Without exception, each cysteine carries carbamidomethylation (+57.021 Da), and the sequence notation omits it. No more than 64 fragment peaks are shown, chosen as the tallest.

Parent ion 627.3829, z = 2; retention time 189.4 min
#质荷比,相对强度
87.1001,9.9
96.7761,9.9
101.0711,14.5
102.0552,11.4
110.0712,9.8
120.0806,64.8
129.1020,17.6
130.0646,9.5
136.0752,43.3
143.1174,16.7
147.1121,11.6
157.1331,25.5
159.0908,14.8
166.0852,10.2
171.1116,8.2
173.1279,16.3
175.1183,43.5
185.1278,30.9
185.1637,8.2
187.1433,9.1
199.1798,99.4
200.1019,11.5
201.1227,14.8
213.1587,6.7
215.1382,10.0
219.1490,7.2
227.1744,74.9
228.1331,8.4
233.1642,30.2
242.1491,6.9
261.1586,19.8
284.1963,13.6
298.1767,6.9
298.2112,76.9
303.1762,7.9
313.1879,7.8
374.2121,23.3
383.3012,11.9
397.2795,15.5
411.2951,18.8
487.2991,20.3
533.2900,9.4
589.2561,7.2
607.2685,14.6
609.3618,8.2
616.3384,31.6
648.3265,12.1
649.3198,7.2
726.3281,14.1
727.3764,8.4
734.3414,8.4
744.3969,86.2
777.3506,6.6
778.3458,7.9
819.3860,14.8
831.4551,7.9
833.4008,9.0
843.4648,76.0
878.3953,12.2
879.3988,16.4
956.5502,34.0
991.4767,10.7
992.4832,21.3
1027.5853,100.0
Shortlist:
  LIALVQEIAQR | 0.99
PTMs: none; Elemental formula: C56H100N16O16; Error: +0.7 ppm; Share of listed intensity explained: 62%; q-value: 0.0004; Observed mass: 1252.751 Da; Order taken from the database: none
Assigned peaks:
101.0711,imm(Q)
102.0552,imm(E)
157.1331,internal IA-CO
175.1183,y1
185.1278,internal IA
185.1637,internal LV-CO
199.1798,a2
200.1019,internal AQ
213.1587,internal LV
227.1744,b2
228.1331,internal VQ
284.1963,internal ALV
298.2112,b3
303.1762,y2
313.1879,internal IAQ
374.2121,y3
383.3012,a4
397.2795,internal IALV
411.2951,b4
487.2991,y4
616.3384,y5
727.3764,y6-NH3
744.3969,y6
843.4648,y7
956.5502,y8
1027.5853,y9

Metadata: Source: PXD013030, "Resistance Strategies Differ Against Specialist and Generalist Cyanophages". Conditions of this sample: organism: Synechococcus; treatment: cyanophage infection. Protein digestion was performed with trypsin. Instrument: Q Exactive (fragmentation by HCD).